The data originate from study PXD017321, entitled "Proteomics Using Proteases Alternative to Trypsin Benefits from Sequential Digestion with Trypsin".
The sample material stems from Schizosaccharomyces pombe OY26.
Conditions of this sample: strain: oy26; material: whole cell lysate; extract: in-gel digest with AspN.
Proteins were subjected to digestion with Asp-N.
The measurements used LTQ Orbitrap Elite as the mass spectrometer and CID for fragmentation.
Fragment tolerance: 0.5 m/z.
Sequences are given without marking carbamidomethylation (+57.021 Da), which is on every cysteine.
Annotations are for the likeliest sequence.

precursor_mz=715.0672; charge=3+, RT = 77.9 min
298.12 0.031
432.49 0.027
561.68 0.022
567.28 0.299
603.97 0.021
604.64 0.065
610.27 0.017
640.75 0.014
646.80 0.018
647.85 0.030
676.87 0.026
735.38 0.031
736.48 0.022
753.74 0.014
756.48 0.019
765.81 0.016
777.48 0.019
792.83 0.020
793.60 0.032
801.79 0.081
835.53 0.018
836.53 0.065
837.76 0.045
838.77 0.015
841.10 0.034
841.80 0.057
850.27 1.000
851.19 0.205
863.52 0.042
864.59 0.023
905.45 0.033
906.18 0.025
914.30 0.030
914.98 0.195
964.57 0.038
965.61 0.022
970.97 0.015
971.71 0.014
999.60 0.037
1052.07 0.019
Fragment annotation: y7 at 836.53 | y8 +K at 964.57 | y14^2 at 801.79 | y15^2 +P at 850.27 | y15^3 at 567.28 | y16^2 +E at 914.98 | y17^3 +I at 647.85 | y18^3 +S at 676.87 | y15-H2O^2 at 841.10 | b3-H2O at 298.12 | y8 iso1 at 965.61
Plausible peptides:
  DSIEPPARPTDKPLRLPLQ (prob. 90%)
Formula: C95H159N27O29
Theoretical neutral mass: 2142.1797 Da
Precursor mass error: +0.0 ppm
Bond coverage: 7 of 18
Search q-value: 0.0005
Stretches of unproven order: P6-D11, P13-Q19